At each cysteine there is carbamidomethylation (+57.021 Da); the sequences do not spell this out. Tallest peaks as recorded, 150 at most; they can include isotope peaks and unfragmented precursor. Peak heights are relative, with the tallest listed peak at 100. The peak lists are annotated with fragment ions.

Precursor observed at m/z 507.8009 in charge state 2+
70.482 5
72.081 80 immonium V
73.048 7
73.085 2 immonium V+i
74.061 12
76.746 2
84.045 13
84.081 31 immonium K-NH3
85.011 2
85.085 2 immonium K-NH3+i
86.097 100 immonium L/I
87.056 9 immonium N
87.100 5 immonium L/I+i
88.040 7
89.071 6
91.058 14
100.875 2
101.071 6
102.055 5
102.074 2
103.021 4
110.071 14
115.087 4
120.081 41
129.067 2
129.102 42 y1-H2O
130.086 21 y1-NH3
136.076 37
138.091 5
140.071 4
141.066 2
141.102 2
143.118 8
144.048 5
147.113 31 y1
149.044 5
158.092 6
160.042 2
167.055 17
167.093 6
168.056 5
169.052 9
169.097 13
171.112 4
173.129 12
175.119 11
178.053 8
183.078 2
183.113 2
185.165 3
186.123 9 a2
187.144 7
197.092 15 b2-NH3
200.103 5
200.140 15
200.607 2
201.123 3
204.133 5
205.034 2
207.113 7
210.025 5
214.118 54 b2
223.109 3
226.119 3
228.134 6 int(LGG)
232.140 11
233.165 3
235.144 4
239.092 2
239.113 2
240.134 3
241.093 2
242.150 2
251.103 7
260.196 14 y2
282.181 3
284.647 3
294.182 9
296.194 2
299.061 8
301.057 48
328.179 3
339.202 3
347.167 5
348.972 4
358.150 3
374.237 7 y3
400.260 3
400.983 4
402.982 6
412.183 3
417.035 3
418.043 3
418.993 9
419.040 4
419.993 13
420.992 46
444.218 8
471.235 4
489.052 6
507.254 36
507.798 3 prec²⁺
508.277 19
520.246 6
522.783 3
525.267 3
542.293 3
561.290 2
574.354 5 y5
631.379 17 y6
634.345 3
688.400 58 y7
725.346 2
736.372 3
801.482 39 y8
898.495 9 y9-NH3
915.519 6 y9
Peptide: VNLGGSLNIK [0.99]
Modifications: none; Elemental formula: C44H79N13O14; Calculated monoisotopic mass: 1013.5869 Da; Mass error: +0.3 ppm; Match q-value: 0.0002; Organism: Flavobacterium johnsoniae; Measured neutral mass: 1013.587 Da; Order not fixed by the main ion series: S6-L7

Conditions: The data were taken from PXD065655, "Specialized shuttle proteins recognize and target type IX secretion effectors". Sample species: Flavobacterium johnsoniae. Cells cross-linked with DSSO, lysed in DDM, anti-GFP agarose pull-down, short SDS-PAGE stacking, in-gel trypsin digest; nanoLC C18 50 cm, Q Exactive Plus, data-dependent top-10 HCD, label-free quantification. Conditions of this sample: strain: CJ1827 (streptomycin-resistant derivative of ATCC 17061); material: cell lysate; medium: Casitone Yeast Extract (CYE); extract: anti-GFP co-immunoprecipitation after DSSO cross-linking. Proteins were cut into peptides with trypsin. Measured on Q Exactive Plus. These are deconvoluted peaks, so an ion of higher charge, the precursor included, can appear at its 1+ m/z.